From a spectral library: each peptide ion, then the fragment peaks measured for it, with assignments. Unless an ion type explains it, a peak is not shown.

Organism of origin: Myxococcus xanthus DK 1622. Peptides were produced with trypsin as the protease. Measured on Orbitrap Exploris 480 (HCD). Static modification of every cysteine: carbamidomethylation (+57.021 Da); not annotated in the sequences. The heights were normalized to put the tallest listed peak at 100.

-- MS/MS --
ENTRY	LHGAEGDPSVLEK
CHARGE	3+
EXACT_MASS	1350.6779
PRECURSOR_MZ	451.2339
m/z,RA,annotation
251.150,50,b(2)
258.145,12,y(2)-H2O
276.155,16,y(2)
283.142,4,b(6)²⁺
284.161,12,int. PSV
308.172,15,b(3)
327.694,4,y(6)-H2O²⁺
336.700,100,y(6)²⁺
340.652,5,b(7)²⁺
351.215,3,a(4)
379.209,15,b(4)
389.240,25,y(3)
397.244,7,int. PSVL
445.230,4,prec-H2O³⁺
480.261,3,a(5)
488.309,21,y(4)
508.252,20,b(5)
537.277,5,a(6)
547.264,11,b(6)-H2O
557.327,4,y(5)-H2O
565.274,28,b(6)
575.341,46,y(5)
654.382,12,y(6)-H2O
662.289,8,b(7)-H2O
672.393,62,y(6)
680.300,50,b(7)
846.372,6,b(9)-H2O
Confidence: 99%

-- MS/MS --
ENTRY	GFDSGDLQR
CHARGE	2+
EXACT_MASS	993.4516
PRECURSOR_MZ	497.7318
m/z,RA,annotation
263.103,7,int. FD
286.152,4,y(2)-NH3
303.178,5,y(2)
320.124,12,b(3)
386.683,3,y(7)-H2O²⁺
407.153,2,b(4)
416.262,18,y(3)
488.725,5,prec-H2O²⁺
531.288,8,y(4)
571.286,2,y(5)-NH3
588.310,34,y(5)
657.326,2,y(6)-H2O
675.342,56,y(6)
772.358,13,y(7)-H2O
790.368,100,y(7)
Confidence: 99%

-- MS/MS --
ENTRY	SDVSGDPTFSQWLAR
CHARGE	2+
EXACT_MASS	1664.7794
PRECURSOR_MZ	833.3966
m/z,RA,annotation
260.088,6,int. SGD
302.135,24,b(3)
359.156,12,int. DVSG
359.240,7,y(3)
371.155,5,b(4)-H2O
389.167,10,b(4)
543.202,5,b(6)-H2O
545.320,8,y(4)
553.294,20,y(9)²⁺
561.213,10,b(6)
673.380,5,y(5)
760.412,18,y(6)
824.892,5,prec-NH3²⁺
907.481,12,y(7)
1008.527,8,y(8)
1105.579,100,y(9)
1220.609,11,y(10)
1277.628,20,y(11)
1364.660,22,y(12)
Confidence: 99%

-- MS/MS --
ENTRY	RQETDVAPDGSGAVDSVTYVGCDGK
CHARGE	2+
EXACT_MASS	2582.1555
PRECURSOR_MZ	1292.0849
m/z,RA,annotation
319.163,14,y(3)
479.194,15,y(4)
536.214,100,y(5)
630.284,69,b(5)
635.282,39,y(6)
729.353,34,b(6)
798.344,24,y(7)
800.388,87,b(7)
899.393,31,y(8)
1012.471,89,b(9)
1085.496,50,y(10)
1200.527,14,y(11)
1283.589,62,prec-NH3²⁺
1383.641,12,b(14)
1384.651,19,b(14) 13C
1498.676,36,b(15)
1499.676,58,b(15) 13C
1571.702,40,y(16)
1572.702,72,y(16) 13C
1686.738,17,y(17)
1948.900,9,b(19)
2047.964,17,b(20)
Confidence: 99%

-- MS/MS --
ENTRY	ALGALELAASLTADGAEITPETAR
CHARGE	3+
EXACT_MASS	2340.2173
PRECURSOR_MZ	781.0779
m/z,RA,annotation
258.109,7,int. GAE
285.192,6,a(4)
287.154,18,y(5)²⁺
288.121,8,int. TAD
313.188,21,b(4)
347.205,8,y(3)
373.136,7,int. DGAE
426.272,11,b(5)
555.314,19,b(6)
573.299,100,y(5)
668.398,19,b(7)
674.348,99,y(6)
739.433,17,b(8)
787.431,65,y(7)
810.474,15,b(9)
879.491,10,b(10)-H2O
897.505,12,b(10)
916.473,58,y(8)
987.513,16,y(9)
992.577,12,b(11)-H2O
1044.531,26,y(10)
1093.626,8,b(12)-H2O
1159.552,19,y(11)
1230.606,9,y(12)
1331.657,8,y(13)
Confidence: 99%